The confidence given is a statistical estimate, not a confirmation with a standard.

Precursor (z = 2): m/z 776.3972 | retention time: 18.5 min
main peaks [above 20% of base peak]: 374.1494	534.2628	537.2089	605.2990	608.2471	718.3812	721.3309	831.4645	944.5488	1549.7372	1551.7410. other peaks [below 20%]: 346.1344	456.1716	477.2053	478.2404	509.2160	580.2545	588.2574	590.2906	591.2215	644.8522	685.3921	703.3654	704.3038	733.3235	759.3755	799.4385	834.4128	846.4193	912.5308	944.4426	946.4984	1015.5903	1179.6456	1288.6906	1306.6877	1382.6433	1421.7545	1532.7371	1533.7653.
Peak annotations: 534.26: y6; 605.30: y7; 718.38: y8; 831.46: y9; 944.55: y10; 1015.59: y11; 374.15: b3; 537.21: b4; 608.25: b5; 721.33: b6; 834.41: b7; 1288.69: y13-18; 644.85: y13-18(2+); 591.22: b5-17; 704.30: b6-17; 509.22: a4; 580.25: a5; 477.21: int(NQYA)
Suggested sequence: MNQYALILAGGSGTR, 0.99
Mods: none | Monoisotopic mass: 1550.7875 Da | Matched intensity: 64% | Bonds covered: 7 of 14 | Protein match: mannose-1-phosphate guanylyltransferase (Amuc_1192, B2URD2) | Organism: Akkermansia muciniphila | Neutral mass: 1550.780 Da | Residues whose order the peaks leave open: M1-Q3, G10-R15

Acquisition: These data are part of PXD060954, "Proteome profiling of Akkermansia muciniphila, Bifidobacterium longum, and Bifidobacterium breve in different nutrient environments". Taxonomy: Akkermansia muciniphila ATCC BAA-835. Conditions of this sample: strain: ATCC BAA-835; treatment: monoculture; medium: BHI base medium; material: cell pellet; time: 24 h. Digestion was done with trypsin. Spectra from timsTOF Pro.